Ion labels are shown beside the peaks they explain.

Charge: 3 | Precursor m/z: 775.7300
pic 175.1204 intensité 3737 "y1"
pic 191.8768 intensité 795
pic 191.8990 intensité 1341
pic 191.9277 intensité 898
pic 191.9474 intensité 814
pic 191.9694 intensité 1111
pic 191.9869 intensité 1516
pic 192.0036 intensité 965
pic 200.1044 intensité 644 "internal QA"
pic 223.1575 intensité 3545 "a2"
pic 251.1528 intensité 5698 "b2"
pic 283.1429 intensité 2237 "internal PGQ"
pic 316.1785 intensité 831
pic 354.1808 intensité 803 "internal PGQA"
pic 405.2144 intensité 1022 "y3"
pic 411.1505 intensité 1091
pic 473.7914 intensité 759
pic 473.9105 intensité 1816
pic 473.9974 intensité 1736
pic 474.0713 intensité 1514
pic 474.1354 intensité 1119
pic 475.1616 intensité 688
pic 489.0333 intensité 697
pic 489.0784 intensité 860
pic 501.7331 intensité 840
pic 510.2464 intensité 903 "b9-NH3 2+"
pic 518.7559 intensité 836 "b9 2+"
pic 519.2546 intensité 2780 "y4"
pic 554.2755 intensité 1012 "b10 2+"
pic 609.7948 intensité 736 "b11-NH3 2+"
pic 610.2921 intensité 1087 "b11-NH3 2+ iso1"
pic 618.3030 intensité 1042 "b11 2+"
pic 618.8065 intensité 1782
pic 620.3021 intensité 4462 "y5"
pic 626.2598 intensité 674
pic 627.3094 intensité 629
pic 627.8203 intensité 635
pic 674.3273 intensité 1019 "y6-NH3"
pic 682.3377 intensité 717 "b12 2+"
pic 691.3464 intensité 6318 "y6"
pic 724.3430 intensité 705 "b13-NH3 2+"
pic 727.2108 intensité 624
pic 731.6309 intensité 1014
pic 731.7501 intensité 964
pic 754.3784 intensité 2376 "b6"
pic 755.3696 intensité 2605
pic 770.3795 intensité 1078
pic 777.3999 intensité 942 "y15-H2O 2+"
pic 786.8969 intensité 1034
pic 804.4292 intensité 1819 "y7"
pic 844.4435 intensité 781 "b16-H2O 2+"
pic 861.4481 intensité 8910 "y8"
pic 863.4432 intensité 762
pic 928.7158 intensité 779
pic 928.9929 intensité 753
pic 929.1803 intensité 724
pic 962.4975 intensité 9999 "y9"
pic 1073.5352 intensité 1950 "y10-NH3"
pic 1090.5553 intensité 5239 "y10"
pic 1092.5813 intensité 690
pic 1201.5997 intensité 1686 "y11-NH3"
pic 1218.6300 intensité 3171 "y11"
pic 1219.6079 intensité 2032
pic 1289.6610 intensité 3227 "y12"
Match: HLM[Oxidation]KNNPGQAQQTGLATNTER
Confidence in the match: 90%
Modified residues: oxidation on M3
Elemental formula: C94H157N33O34S
Calculated monoisotopic mass: 2324.1291 Da
Share of listed intensity explained: 69%
Backbone bonds with an ion: 13 of 20
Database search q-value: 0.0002
Source protein: Protein SLX4IP (SLX4IP, Q5VYV7)
Taxon: Homo sapiens
Measured neutral mass: 2324.168 Da

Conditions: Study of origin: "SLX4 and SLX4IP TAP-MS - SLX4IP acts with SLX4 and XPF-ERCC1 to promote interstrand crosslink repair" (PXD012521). In terms of species, the sample is from Homo sapiens. Conditions of this sample: strain: HEK293T; material: cells; genotype: stable expression of C-terminal SFB-tagged SLX4IP; treatment: mitomycin C; dose: 100 ng/ml; time: 24 h; extract: tandem affinity purification (streptavidin and S-protein beads). The digestion used trypsin. Instrument: Q Exactive (fragmentation by HCD).